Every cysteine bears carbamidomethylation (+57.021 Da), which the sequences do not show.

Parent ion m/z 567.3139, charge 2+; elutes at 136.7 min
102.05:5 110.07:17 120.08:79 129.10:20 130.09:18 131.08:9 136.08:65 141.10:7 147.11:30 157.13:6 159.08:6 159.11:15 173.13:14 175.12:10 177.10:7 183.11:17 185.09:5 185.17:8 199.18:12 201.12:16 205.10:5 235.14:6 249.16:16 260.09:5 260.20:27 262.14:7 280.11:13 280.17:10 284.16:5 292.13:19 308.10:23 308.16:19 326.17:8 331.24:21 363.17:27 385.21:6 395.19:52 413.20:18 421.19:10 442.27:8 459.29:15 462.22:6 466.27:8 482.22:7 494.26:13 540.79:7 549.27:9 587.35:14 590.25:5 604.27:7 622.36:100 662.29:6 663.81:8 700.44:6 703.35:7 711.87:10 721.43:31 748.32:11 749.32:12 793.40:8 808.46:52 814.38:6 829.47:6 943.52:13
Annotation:
mz,ion
147.11,y1
260.20,y2
331.24,y3
459.29,y4
622.36,y5
721.43,y6
808.46,y7
326.17,b3
413.20,b4
129.10,y1-H2O
130.09,y1-NH3
442.27,y4-NH3
308.16,b3-H2O
395.19,b4-H2O
494.26,b5-H2O
185.09,a2
385.21,a4
173.13,internal LS-CO
183.11,internal LS-H2O
201.12,internal LS
292.13,internal YQ
363.17,internal YQA
136.08,Imm-Y
First choice: (pyro)-QTLSVYQALK
P(correct): 0.99
Modified residues: cyclisation to pyroglutamate on the N-terminus
Monoisotopic mass: 1132.6128 Da
Intensity explained: 58%
Observed mass: 1132.613 Da
Order not fixed by the main ion series: Q1-L3

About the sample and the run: The sample: organism: Gallus gallus; fraction: high-pH fraction 7. Protease for the digest: trypsin. Instrument: Q Exactive; fragmentation: HCD.